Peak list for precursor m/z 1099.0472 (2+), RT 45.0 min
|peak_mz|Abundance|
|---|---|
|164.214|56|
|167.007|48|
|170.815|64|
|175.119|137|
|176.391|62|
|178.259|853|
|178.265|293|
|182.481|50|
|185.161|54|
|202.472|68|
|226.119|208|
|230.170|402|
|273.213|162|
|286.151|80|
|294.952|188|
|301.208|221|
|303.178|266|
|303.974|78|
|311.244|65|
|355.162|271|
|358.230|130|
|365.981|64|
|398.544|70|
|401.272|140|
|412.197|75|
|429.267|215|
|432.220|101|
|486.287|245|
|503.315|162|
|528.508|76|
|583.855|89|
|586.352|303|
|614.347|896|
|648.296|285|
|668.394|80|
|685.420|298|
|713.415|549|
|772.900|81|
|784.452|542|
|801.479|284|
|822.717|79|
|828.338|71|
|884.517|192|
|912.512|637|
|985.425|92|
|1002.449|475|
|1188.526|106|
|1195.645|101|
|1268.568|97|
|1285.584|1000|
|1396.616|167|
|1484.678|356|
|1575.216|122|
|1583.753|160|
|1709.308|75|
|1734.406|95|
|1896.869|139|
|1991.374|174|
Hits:
1. [+229.1629]-AGAGQVAQPWPQESEEQR	0.99
Modified residues: a TMT 6/10/11-plex tag on the N-terminus
Calculated monoisotopic mass: 2196.0762 Da
Intensity explained: 72%
Residues the ladder does not order: P11-E13, S14-E15
Annotation: 175.119 = y(1) +R, 303.178 = y(2) +Q, 432.220 = y(3) +E, 648.296 = y(5) +SE, 1002.449 = y(8) +PQE, 1188.526 = y(9) +W, 1285.584 = y(10) +P, 1484.678 = y(12) +AQ, 1583.753 = y(13) +V, 1896.869 = y(17), 301.208 = b(1) +[+229.1629]-A, 358.230 = b(2) +G, 429.267 = b(3) +A, 486.287 = b(4) +G, 614.347 = b(5) +Q, 713.415 = b(6) +V, 784.452 = b(7) +A, 912.512 = b(8) +Q, 1195.645 = b(10) +PW, 286.151 = y(2)-NH3, 985.425 = y(8)-NH3, 1396.616 = y(11)-NH3, 273.213 = a(1), 401.272 = a(3), 586.352 = a(5), 685.420 = a(6), 884.517 = a(8), 226.119 = internal-QP, 355.162 = internal-PQE, 412.197 = internal-QPW, 230.170 = whole tag

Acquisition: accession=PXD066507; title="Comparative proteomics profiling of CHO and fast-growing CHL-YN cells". The sample analysed here came from Cricetulus griseus. Recorded for this sample: tmt channels: CHO-K1-IgG cells, CHL-YN-IgG cells, lung tissue (triplicates); fraction: 23. Digestion protease: trypsin. Fragmentation was carried out by HCD, with Orbitrap Fusion Lumos as the instrument.